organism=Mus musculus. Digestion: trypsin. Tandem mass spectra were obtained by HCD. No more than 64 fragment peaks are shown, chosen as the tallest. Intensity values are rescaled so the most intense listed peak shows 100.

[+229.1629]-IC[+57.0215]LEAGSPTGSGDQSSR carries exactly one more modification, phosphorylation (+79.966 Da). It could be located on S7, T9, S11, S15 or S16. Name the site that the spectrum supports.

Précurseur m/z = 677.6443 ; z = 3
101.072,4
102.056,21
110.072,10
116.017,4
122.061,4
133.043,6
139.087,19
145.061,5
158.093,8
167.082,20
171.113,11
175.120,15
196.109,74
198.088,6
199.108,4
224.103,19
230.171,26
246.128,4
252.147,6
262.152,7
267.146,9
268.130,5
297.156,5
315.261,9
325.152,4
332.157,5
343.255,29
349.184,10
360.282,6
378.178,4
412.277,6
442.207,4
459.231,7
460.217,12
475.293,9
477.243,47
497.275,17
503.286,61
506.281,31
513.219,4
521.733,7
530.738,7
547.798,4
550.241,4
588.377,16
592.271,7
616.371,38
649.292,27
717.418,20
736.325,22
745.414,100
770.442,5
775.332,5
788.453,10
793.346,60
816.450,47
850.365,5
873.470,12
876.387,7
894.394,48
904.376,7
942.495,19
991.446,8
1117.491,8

Ion evidence (y9+ at 894.394 and y10+ at 991.446) fits S7, not T9. A fit to y7+ at 736.325, y8+ at 793.346 and y9+ at 894.394 is obtained with S7 and not with S11. Checked against y4+ at 477.243, y8+ at 793.346 and y9+ at 894.394: S7 fits, no fit for S15. The answer is S7, corresponding to [+229.1629]-IC[+57.0215]LEAGS[+79.9663]PTGSGDQSSR.

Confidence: 99%
Peak annotations: 175.120 (y1+ +R), 262.152 (y2+ +S), 349.184 (y3+ +S), 477.243 (y4+ +Q), 592.271 (y5+ +D), 649.292 (y6+ +G), 325.152 (y6++), 736.325 (y7+ +S), 793.346 (y8+ +G), 894.394 (y9+ +T), 991.446 (y10+ +P), 343.255 (b1+ +[+229.1629]-I), 503.286 (b2+ +C[+57.0215]), 616.371 (b3+ +L), 745.414 (b4+ +E), 816.450 (b5+ +A), 873.470 (b6+ +G), 158.093 (y1-NH3+), 332.157 (y3-NH3+), 459.231 (y4-H2O+), 460.217 (y4-NH3+), 775.332 (y8-H2O+), 876.387 (y9-H2O+), 530.738 (y11-H3PO4++), 1117.491 (y12-H3PO4+), 942.495 (b7-H3PO4+), 315.261 (a1+), 475.293 (a2+), 588.377 (a3+), 717.418 (a4+), 788.453 (a5+), 145.061 (internal GS), 171.113 (internal PT-CO), 199.108 (internal PT), 101.072 (imm. Q), 102.056 (imm. E), 133.043 (imm. C(cam)), 230.171 (tag ion)